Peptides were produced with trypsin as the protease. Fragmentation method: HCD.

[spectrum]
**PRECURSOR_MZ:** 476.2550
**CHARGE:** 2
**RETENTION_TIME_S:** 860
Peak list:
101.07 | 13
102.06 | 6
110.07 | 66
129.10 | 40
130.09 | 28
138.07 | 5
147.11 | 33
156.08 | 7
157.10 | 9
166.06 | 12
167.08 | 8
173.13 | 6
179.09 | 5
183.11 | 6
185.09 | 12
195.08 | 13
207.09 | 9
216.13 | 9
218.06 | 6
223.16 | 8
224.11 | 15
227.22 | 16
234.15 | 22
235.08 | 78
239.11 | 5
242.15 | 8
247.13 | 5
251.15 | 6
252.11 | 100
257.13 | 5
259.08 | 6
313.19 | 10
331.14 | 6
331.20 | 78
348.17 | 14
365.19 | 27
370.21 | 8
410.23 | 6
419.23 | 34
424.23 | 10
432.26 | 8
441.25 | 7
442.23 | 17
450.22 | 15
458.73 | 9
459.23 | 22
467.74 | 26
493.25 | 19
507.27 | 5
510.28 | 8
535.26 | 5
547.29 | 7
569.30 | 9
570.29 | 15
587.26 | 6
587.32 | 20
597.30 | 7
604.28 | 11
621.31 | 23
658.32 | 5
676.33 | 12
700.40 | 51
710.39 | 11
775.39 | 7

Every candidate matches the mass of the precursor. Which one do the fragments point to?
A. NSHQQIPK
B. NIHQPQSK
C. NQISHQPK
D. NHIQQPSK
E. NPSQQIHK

Choose D, NHIQQPSK.

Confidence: 99%
Labelled peaks: 101.07 -> immonium Q; 110.07 -> immonium H; 129.10 -> y1-H2O+; 130.09 -> y1-NH3+; 147.11 -> y1+; 157.10 -> int. PS-CO; 167.08 -> int. PS-H2O; 185.09 -> int. PS; 216.13 -> y2-H2O+; 223.16 -> int. HI-CO; 224.11 -> a2+; 234.15 -> y2+; 235.08 -> b2-NH3+; 242.15 -> int. IQ; 247.13 -> b4++; 251.15 -> int. HI; 252.11 -> b2+; 257.13 -> int. QQ; 313.19 -> y3-H2O+; 331.20 -> y3+; 348.17 -> b3-NH3+; 365.19 -> b3+; 370.21 -> int. IQQ; 410.23 -> y7-H2O++; 419.23 -> y7++; 441.25 -> y4-H2O+; 442.23 -> y4-NH3+; 467.74 -> precursor-NH3++; 493.25 -> b4+; 507.27 -> int. HIQQ; 569.30 -> y5-H2O+; 570.29 -> y5-NH3+; 587.32 -> y5+; 604.28 -> b5-NH3+; 621.31 -> b5+; 700.40 -> y6+